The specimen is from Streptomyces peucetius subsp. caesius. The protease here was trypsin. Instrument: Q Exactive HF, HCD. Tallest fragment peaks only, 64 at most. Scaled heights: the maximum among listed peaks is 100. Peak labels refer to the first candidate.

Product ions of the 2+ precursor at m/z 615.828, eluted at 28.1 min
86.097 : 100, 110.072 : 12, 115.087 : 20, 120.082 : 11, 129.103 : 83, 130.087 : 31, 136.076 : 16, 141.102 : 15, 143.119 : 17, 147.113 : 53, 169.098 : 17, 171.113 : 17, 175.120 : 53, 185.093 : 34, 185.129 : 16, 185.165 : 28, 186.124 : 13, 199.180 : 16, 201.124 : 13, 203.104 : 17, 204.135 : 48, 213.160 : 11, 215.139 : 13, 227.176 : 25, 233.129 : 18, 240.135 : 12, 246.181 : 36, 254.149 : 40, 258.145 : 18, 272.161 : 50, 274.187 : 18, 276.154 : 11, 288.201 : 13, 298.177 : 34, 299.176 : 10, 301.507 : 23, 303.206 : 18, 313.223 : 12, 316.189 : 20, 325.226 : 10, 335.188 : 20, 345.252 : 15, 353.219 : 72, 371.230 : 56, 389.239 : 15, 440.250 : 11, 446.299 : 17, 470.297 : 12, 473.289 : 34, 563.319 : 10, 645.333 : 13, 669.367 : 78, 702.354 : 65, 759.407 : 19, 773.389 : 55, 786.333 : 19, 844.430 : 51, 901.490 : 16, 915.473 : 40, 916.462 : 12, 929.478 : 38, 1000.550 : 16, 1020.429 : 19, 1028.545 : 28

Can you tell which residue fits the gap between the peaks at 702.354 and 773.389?
Peak-to-peak difference 71.035; matches alanine (A), residue mass 71.037.

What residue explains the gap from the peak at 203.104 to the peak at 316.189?
Observed difference: 113.085. Matching residue: leucine or isoleucine (L/I). Residue mass: 113.084.

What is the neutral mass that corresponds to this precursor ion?
1229.641 Da, where the mass equals 2 times (m/z − 1.00728).

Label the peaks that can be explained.
m/z 175.12: y1
m/z 473.29: y5
m/z 645.33: y7
m/z 702.35: y8
m/z 773.39: y9
m/z 844.43: y10
m/z 915.47: y11
m/z 1028.55: y12
m/z 203.10: b2
m/z 316.19: b3
m/z 185.09: b2-H2O
m/z 298.18: b3-H2O
m/z 440.25: b5-H2O
m/z 86.10: L/I immonium

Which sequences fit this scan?
TTLAAAGGDVAGAR
Estimated confidence: 0.99
Next best: none close

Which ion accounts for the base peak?
m/z 86.097 is assigned as L/I immonium, that is, the immonium ion of leucine or isoleucine.

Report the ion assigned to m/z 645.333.
m/z 645.333 is y7: the last 7 residues (GDVAGAR), charge 1+.